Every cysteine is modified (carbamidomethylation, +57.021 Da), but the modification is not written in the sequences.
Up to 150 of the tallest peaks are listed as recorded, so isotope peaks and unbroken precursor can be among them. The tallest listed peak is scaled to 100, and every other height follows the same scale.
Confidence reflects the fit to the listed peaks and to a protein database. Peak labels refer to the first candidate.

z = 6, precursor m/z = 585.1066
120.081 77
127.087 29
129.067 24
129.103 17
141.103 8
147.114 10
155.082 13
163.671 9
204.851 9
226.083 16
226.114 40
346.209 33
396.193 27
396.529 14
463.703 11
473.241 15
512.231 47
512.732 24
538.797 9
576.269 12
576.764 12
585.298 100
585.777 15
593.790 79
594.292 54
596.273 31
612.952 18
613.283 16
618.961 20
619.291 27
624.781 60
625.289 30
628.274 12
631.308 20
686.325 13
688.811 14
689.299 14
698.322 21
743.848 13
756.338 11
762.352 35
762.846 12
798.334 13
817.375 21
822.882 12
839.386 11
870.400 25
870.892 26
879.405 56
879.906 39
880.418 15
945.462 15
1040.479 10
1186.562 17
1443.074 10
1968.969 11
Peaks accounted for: 147.114 y1, 346.209 y4, 631.308 y7, 817.375 y9, 945.462 y10, 473.241 y10^2+, 1186.562 y13, 593.790 y13^2+, 396.193 y13^3+, 686.325 y15^2+, 743.848 y16^2+, 822.882 y18^2+, 879.405 y19^2+, 618.961 y20^3+, 129.067 b2, 756.338 b8, 463.703 b10^2+, 512.231 b11^2+, 576.269 b13^2+, 624.781 b14^2+, 688.811 b16^2+, 762.352 b17^2+, 129.103 y1-H2O, 870.400 y19-H2O^2+, 127.087 internal GP-CO, 155.082 internal GP, 628.274 internal P(ox)GDRGE, 120.081 imm(F), 396.529 y13^3+ isotope, 512.732 b11^2+ isotope, 594.292 y13^2+ isotope, 619.291 y20^3+ isotope, 625.289 b14^2+ isotope, 879.906 y19^2+ isotope
Candidates:
- GAP(ox)GDRGEP(ox)GPAGPAGFAGPP(ox)GTDGQP(ox)GAKGEP(ox)GDAGAK: moderate
Neutral mass: 3504.596 Da

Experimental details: The study covers Anolis carolinensis and Pogona vitticeps. The sample: material: back skin. Peptides were generated by digestion with trypsin. Acquisition: HCD on Orbitrap Exploris 480.